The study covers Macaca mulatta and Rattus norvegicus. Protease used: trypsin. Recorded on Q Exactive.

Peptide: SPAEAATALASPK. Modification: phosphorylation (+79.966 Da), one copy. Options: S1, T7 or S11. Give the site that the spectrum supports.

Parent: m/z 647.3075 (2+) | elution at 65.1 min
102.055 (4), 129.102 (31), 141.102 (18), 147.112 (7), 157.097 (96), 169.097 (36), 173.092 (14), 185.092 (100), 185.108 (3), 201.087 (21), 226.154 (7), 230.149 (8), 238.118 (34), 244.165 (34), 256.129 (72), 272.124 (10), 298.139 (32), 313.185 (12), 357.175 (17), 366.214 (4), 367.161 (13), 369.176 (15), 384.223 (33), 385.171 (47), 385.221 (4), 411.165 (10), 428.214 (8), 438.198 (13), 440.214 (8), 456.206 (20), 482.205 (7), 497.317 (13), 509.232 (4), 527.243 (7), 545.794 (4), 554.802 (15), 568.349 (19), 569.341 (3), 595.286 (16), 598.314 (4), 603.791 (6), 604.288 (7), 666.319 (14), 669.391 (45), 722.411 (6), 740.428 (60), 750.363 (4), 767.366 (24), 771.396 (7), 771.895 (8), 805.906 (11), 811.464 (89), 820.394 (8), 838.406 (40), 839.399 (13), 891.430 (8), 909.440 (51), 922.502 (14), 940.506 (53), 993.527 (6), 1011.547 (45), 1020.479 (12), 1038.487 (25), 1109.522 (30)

A modification at S11 accounts for y3+ at 411.165, y4+ at 482.205 and y6+ at 666.319, whereas one at T7 does not. It is S11, and not S1, that fits b2+ at 185.092, b3+ at 256.129 and y9+ at 909.440. S11 carries the modification: SPAEAATALAS[Phospho]PK.

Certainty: 99%
Matched peaks:
| m/z | ion |
|---|---|
| 147.112 | y1+ |
| 244.165 | y2+ |
| 411.165 | y3+ |
| 482.205 | y4+ |
| 595.286 | y5+ |
| 666.319 | y6+ |
| 767.366 | y7+ |
| 838.406 | y8+ |
| 909.440 | y9+ |
| 1038.487 | y10+ |
| 1109.522 | y11+ |
| 603.791 | y12++ |
| 185.092 | b2+ |
| 256.129 | b3+ |
| 385.171 | b4+ |
| 456.206 | b5+ |
| 527.243 | b6+ |
| 129.102 | y1-H2O+ |
| 226.154 | y2-H2O+ |
| 313.185 | y3-H3PO4+ |
| 384.223 | y4-H3PO4+ |
| 568.349 | y6-H3PO4+ |
| 669.391 | y7-H3PO4+ |
| 740.428 | y8-H3PO4+ |
| 820.394 | y8-H2O+ |
| 811.464 | y9-H3PO4+ |
| 891.430 | y9-H2O+ |
| 940.506 | y10-H3PO4+ |
| 1020.479 | y10-H2O+ |
| 1011.547 | y11-H3PO4+ |
| 554.802 | y12-H3PO4++ |
| 238.118 | b3-H2O+ |
| 367.161 | b4-H2O+ |
| 438.198 | b5-H2O+ |
| 509.232 | b6-H2O+ |
| 157.097 | a2+ |
| 357.175 | a4+ |
| 428.214 | a5+ |
| 598.314 | prec-H3PO4++ |
| 141.102 | PA-CO internal |
| 169.097 | PA internal |
| 173.092 | AT internal |
| 201.087 | AE internal |
| 272.124 | AEA internal |
| 298.139 | PAE internal |
| 369.176 | PAEA internal |
| 440.214 | PAEAA internal |
| 102.055 | imm(E) |
| 604.288 | y12++ isotope |